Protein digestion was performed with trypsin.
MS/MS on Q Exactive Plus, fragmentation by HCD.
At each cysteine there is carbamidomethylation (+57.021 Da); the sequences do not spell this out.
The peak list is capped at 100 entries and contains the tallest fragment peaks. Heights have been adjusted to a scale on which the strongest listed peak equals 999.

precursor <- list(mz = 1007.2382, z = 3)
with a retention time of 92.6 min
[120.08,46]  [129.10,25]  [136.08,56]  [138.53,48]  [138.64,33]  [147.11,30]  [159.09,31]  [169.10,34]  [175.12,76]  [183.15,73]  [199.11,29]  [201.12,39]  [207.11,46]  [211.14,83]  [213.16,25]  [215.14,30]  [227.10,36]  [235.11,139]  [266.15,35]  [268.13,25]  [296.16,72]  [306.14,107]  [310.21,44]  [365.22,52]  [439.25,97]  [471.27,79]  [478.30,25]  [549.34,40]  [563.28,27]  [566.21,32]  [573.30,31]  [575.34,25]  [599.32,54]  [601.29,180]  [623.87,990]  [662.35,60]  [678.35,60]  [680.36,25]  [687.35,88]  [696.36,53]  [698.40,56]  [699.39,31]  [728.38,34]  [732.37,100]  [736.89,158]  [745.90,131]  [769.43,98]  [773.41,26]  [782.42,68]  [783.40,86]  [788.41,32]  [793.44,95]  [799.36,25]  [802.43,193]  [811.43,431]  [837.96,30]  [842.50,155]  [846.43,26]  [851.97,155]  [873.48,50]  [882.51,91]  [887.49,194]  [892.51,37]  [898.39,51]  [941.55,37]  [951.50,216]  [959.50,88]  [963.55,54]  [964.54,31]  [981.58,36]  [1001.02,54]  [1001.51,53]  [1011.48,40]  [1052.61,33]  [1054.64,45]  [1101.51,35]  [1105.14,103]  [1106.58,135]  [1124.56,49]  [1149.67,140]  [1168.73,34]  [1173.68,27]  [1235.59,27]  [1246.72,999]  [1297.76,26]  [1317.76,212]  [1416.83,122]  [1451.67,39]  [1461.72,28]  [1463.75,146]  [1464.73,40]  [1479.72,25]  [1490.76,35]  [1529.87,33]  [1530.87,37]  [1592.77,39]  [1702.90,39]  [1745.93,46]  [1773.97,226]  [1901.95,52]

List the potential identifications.
RDESIPLPPTPTSVLVAPPAVLAVQPAGAR [almost certain]

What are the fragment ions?
169.10,AP internal
175.12,y1
183.15,IP-CO internal
199.11,PT internal
201.12,SI internal
211.14,IP internal
213.16,VL internal
266.15,APP internal
296.16,PPT internal
365.22,VAPP internal
471.27,y5
478.30,PPAVL internal
549.34,PPAVLA internal
573.30,a5
575.34,y12^2
599.32,y6
601.29,b5
623.87,y13^2
687.35,b13-H2O^2
696.36,b13^2
698.40,y7
736.89,b14-H2O^2
745.90,b14^2
769.43,y8
793.44,b15-H2O^2
802.43,b15^2
811.43,b7
851.97,b16^2
882.51,y9
887.49,b17^2
981.58,y10
1052.61,y11
1105.14,y23^2
1106.58,b10
1149.67,y12
1246.72,y13
1317.76,y14
1416.83,y15
1773.97,b17

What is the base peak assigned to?
m/z 1246.72, ion y13, the last 13 residues (PPAVLAVQPAGAR), charge 1+.

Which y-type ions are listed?
y1, y5, y6, y7, y8, y9, y10, y11, y12, y13, y14, y15 and y23.